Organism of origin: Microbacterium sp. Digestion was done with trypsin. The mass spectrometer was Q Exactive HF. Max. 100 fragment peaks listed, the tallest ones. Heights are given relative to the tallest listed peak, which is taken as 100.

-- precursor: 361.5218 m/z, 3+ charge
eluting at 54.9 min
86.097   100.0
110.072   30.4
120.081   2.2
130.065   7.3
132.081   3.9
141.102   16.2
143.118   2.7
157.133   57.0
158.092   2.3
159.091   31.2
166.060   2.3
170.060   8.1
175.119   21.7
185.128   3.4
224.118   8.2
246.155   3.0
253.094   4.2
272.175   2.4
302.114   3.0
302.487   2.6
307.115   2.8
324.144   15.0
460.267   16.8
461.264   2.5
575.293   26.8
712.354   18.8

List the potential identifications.
#1 ALWHDWVR	99%

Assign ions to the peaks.
y1 at 175.119, y3 at 460.267, y4 at 575.293, y5 at 712.354, b2 at 185.128, y1-17 at 158.092, a2 at 157.133, HD internal at 253.094, DW internal at 302.114, WH internal at 324.144, immonium L/I at 86.097, immonium H at 110.072, immonium W at 159.091